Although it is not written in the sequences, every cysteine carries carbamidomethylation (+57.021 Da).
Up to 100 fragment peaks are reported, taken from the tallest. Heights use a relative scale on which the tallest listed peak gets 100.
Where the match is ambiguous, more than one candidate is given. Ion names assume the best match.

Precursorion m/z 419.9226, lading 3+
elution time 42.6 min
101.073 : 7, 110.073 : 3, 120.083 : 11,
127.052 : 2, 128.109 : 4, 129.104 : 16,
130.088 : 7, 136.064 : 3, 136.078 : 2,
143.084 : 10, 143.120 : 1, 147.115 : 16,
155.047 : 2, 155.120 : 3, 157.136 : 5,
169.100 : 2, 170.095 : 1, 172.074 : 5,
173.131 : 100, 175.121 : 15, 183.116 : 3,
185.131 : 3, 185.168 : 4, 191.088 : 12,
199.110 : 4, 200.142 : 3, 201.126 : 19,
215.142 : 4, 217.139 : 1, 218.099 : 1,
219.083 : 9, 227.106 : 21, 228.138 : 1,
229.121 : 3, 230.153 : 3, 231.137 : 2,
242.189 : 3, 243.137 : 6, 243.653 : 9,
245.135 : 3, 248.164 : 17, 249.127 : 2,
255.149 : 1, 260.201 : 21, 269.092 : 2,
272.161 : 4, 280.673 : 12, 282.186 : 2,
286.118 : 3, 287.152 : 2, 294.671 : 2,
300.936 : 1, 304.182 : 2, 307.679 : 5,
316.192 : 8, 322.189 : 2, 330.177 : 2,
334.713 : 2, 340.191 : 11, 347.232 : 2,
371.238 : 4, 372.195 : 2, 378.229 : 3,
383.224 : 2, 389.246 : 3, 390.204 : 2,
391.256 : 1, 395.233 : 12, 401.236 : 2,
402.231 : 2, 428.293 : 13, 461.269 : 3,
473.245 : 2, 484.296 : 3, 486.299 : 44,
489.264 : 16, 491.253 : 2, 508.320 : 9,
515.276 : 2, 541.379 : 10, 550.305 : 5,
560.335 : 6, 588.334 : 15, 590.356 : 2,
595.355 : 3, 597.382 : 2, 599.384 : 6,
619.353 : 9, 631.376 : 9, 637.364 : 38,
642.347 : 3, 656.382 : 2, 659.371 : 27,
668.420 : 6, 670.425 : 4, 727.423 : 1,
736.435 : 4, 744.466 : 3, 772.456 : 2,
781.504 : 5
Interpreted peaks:
| m/z | ion |
|---|---|
| 147.115 | y1 +K |
| 260.201 | y2 +I |
| 389.246 | y3 +E |
| 486.299 | y4 +P |
| 243.653 | y4^2+ |
| 599.384 | y5 +I |
| 670.425 | y6 +A |
| 304.182 | b2 +FR |
| 489.264 | b4 +GQ |
| 245.135 | b4^2+ |
| 588.334 | b5 +V |
| 294.671 | b5^2+ |
| 659.371 | b6 +A |
| 772.456 | b7 +I |
| 129.104 | y1-18 |
| 130.088 | y1-17 |
| 242.189 | y2-18 |
| 371.238 | y3-18 |
| 287.152 | b2-17 |
| 642.347 | b6-17 |
| 461.269 | a4 |
| 560.335 | a5 |
| 631.376 | a6 |
| 744.466 | a7 |
| 282.186 | int AIP |
| 340.191 | int IPE |
| 101.073 | immonium Q |
| 120.083 | immonium F |
Best candidate: FRGQVAIPEIK (almost certain)
Molecular formula: C58H96N16O15
Monoisotopic mass: 1256.7241 Da
Share of listed intensity explained: 35%
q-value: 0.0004
Residues the ladder does not order: F1-R2, G3-Q4
Apparently also in the isolation window: TVELFTK/2 at m/z 419.25, with b2 201.126, y2 248.164, y3 395.233, y4 508.320, y5 637.364, y6 736.435

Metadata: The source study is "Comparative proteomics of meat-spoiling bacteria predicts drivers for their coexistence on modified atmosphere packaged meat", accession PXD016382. Recorded for this sample: material: bacterial cells; medium: meat simulation medium; time: exponential growth phase. The peptides result from digestion with trypsin. Spectra were recorded on Q Exactive HF-X using HCD fragmentation.